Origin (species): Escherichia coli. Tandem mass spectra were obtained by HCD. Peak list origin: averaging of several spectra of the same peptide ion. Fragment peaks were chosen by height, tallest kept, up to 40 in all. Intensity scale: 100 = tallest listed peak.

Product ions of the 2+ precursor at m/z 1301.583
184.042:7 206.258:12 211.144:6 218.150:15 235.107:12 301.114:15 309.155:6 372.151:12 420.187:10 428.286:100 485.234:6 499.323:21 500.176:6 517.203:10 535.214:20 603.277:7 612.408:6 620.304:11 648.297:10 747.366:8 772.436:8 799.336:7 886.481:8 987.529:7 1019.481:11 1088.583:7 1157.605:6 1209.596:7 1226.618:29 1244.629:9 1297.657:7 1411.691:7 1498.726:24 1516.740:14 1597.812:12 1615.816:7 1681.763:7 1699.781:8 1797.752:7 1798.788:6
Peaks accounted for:
int(PL)	211.144
y2	218.150
b2	235.107
int(GQD)	301.114
int(AGQD)	372.151
b4	420.187
y4	428.286
y5	499.323
b5-H2O	517.203
b5	535.214
y6	612.408
a6	620.304
b6	648.297
b7	747.366
b10	1019.481
Plausible peptides:
1. YAGQDIVSNASC(cam)TTNC(gsh)LAPLAK, probable
Molecular formula: C106H172N30O40S3
Calculated mass: 2601.1509 Da
Explained intensity: 54%
Bonds covered: 10 of 21
Protein: Glyceraldehyde-3-phosphate dehydrogenase A (gapA, P0A9B2)
Order not shown by the fragments: Y1-A2, G3-Q4, S8-A10, S11-C16, P19-L20, A21-K22